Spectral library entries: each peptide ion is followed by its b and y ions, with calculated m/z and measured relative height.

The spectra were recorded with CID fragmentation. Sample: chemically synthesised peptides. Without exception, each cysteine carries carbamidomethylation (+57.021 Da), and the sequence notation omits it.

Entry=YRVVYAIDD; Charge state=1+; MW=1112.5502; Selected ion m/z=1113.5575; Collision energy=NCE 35
# Ion m/z	Int.	annotation
518.309	1	b4
681.372	2	b5
752.409	5	b6
865.493	6	b7
980.520	100	b8

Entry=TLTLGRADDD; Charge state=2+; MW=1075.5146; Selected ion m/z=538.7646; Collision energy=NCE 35
# Ion m/z	Int.	annotation
215.139	22	b2
249.072	5	y2
316.187	10	b3
324.633	3	y6++
357.219	2	b7++
364.099	2	y3
381.175	1	y7++
414.732	2	b8++
429.271	10	b4
431.699	25	y8++
435.136	4	y4
472.246	17	b9++
486.292	34	b5
488.241	5	y9++
591.237	4	y5
642.393	6	b6
648.258	44	y6
713.430	4	b7
761.342	24	y7
828.457	8	b8
862.390	100	y8
943.484	2	b9

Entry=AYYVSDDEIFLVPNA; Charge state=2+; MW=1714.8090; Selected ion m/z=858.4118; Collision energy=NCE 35
# Ion m/z	Int.	annotation
301.151	45	y3
400.219	20	y4
497.239	5	b4
513.303	5	y5
584.271	2	b5
660.372	19	y6
699.298	4	b6
773.456	10	y7
814.325	24	b7
902.498	3	y8
943.368	6	b8
1017.525	5	y9
1056.452	24	b9
1132.552	3	y10
1203.520	14	b10
1219.584	7	y11
1316.604	38	b11
1318.652	3	y12
1415.673	100	b12

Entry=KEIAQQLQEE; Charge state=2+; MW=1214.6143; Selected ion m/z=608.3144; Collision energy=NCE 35
# Ion m/z	Int.	annotation
258.145	12	b2
371.229	62	b3
405.162	3	y3
406.237	4	b7++
442.266	64	b4
470.267	10	b8++
518.246	28	y4
534.788	77	b9++
570.325	100	b5
646.304	65	y5
698.383	57	b6
774.363	43	y6
845.400	57	y7
939.526	5	b8
958.484	14	y8
1087.527	1	y9

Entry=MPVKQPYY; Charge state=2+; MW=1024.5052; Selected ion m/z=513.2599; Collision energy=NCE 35
# Ion m/z	Int.	annotation
182.081	6	y1
228.636	2	b4++
229.101	3	b2
328.169	12	b3
341.191	2	b6++
345.145	3	y2
399.213	4	y6++
422.723	33	b7++
442.197	11	y3
447.740	100	y7++
456.264	9	b4
570.256	2	y4
584.323	8	b5
681.375	2	b6
698.351	15	y5
797.419	20	y6
844.439	15	b7
894.472	29	y7

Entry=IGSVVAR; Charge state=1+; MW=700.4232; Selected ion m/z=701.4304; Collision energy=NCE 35
# Ion m/z	Int.	annotation
246.156	31	y2
258.145	32	b3
345.224	53	y3
357.213	76	b4
444.293	41	y4
456.282	100	b5
527.319	51	b6
531.325	68	y5
588.346	39	y6

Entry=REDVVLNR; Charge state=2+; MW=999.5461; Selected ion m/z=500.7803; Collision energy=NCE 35
# Ion m/z	Int.	annotation
175.119	16	y1
286.151	9	b2
289.162	3	y2
401.178	94	b3
402.246	21	y3
413.725	3	b7++
599.315	32	b5
600.383	100	y5
712.399	25	b6
715.410	18	y6
826.442	27	b7
844.452	20	y7

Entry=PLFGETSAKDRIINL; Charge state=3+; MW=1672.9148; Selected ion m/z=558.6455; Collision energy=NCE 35
# Ion m/z	Int.	annotation
211.144	8	b2
246.145	1	y2
358.213	3	b3
436.272	1	y7++
472.313	3	y4
515.306	15	y9++
523.761	4	b10++
544.277	7	b5
565.830	3	y10++
601.812	3	b11++
628.414	4	y5
630.351	3	y11++
658.354	16	b12++
714.896	12	b13++
732.356	100	b7
743.441	5	y6
771.917	22	b14++
788.938	37	y14++
871.536	3	y7

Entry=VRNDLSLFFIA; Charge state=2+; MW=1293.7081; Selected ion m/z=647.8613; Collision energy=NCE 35
# Ion m/z	Int.	annotation
203.139	3	y2
350.207	4	y3
473.261	3	b8++
497.276	5	y4
546.795	55	b9++
598.331	7	b5
603.338	100	b10++
610.360	2	y5
685.363	2	b6
697.392	2	y6
798.447	10	b7
945.515	17	b8
1092.584	29	b9

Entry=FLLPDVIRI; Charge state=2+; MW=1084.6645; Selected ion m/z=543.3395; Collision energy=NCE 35
# Ion m/z	Int.	annotation
261.160	47	b2
288.203	2	y2
356.721	9	y6++
374.244	28	b3
401.287	2	y3
413.263	35	y7++
477.792	7	b8++
500.355	2	y4
615.382	2	y5
685.392	2	b6
712.435	100	y6
798.476	1	b7
825.519	25	y7

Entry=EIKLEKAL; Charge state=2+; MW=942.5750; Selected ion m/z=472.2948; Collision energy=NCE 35
# Ion m/z	Int.	annotation
203.139	27	y2
242.660	5	b4++
243.134	12	b2
307.181	2	b5++
331.234	16	y3
351.231	40	y6++
371.229	14	b3
406.747	64	b7++
407.773	100	y7++
460.277	17	y4
484.313	4	b4
573.361	36	y5
613.356	7	b5
701.456	29	y6
741.451	17	b6
812.488	15	b7
814.540	2	y7

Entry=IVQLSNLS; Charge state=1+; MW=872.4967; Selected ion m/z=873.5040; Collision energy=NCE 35
# Ion m/z	Int.	annotation
341.218	2	b3
454.302	3	b4
533.293	3	y5
541.334	5	b5
655.377	11	b6
661.352	6	y6
768.461	100	b7